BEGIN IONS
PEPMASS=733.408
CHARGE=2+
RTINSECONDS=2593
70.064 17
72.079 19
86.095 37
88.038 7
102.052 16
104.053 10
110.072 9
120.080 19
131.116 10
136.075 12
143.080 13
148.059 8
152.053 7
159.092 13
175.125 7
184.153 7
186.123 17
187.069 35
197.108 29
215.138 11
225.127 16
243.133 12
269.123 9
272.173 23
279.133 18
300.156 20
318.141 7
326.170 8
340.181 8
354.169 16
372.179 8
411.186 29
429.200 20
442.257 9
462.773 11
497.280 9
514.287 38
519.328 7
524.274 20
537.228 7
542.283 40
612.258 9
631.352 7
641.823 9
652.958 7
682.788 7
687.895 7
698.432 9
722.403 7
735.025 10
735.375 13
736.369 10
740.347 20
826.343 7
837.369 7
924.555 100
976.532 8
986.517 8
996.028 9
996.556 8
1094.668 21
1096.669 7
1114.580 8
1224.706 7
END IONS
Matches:
- ELEGLPEVTLLPR (90%)
Calculated mass: 1464.8188 Da
Cleavages seen: 5 of 12
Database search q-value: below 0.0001
Species: Pseudomonas putida
Observed mass: 1464.801 Da
Order not fixed by the main ion series: E1-L2, P6-L11, P12-R13
Annotated peaks: 70.064 = imm. P | 86.095 = imm. L/I | 215.138 = a2 | 225.127 = b2-H2O | 243.133 = b2 | 272.173 = y2 | 300.156 = internal LEG | 326.170 = internal PEV | 354.169 = b3-H2O | 372.179 = b3 | 411.186 = b4-H2O | 429.200 = b4 | 514.287 = a5 | 519.328 = y9 2+ | 524.274 = b5-H2O | 542.283 = b5 | 924.555 = y8 | 1094.668 = y10

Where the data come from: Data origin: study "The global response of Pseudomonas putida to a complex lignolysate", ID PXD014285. The biological source of the sample is Pseudomonas putida KT2440. Pseudomonas putida KT2440 was grown on a lignin-derived liquor from sorghum biomass (BCD liquor) and on a model aromatic compound to compare global protein responses. Proteomics of cell pellets was compared across culture conditions and growth times. Sample details: strain: KT2440; material: cell pellet; time: 10 hours. Protein digestion was performed with trypsin. Acquisition instrument: 6550 iFunnel Q-TOF LC/MS.